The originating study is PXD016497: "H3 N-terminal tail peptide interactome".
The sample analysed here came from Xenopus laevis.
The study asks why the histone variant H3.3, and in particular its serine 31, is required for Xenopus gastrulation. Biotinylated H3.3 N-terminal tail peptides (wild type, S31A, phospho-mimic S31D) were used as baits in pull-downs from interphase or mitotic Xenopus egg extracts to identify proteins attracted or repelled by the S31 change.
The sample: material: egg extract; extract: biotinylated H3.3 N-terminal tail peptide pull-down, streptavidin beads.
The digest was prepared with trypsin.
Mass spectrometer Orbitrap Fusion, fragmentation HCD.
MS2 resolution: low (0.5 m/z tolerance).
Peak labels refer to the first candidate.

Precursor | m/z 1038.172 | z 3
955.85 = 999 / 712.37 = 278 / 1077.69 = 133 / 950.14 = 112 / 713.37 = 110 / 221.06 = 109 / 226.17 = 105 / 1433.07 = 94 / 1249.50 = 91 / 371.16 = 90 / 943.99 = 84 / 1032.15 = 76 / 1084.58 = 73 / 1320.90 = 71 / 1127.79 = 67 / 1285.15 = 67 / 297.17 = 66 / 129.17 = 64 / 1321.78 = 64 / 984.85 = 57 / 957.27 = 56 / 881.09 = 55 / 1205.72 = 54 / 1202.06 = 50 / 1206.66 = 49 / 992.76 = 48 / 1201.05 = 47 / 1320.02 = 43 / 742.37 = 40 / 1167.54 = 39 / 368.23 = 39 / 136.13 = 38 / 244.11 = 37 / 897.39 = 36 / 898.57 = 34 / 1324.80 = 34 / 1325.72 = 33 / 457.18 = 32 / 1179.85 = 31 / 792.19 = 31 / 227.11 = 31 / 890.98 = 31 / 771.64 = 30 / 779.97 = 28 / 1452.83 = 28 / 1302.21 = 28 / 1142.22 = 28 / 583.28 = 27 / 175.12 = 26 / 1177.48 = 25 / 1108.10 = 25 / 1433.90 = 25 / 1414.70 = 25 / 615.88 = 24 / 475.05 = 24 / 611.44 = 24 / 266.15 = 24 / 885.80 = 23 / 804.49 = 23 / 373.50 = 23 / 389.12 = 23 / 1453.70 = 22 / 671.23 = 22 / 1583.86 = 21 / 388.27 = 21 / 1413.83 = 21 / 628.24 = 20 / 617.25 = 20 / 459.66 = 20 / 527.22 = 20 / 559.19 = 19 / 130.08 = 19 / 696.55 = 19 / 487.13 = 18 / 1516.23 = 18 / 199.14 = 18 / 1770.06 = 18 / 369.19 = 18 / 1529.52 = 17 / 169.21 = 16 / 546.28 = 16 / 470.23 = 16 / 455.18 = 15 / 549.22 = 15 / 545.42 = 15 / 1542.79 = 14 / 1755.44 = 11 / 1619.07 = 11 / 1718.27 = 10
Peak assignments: y1 at 175.12, a2 at 221.06, y3 at 371.16, b4-NH3 at 457.18, y11 2+ at 611.44, b12 2+ at 615.88, y6 at 712.37, y6 isotope at 713.37, b8-H2O at 742.37, y27 3+ at 955.85, b21 2+ at 1108.10, y20 2+ at 1127.79, b23 2+ at 1201.05, y22 2+ at 1205.72, b24 2+ or y23 2+ at 1249.50, y25 2+ at 1320.02, y27 2+ at 1433.07, y13 at 1452.83, y13 isotope at 1453.70, y14 at 1583.86
Best candidate: TFPQAASGVNKEISVMQCHGEADPMIPVR 99%
Mods: none | Formula: C133H214N38O42S3 | Matched intensity: 48%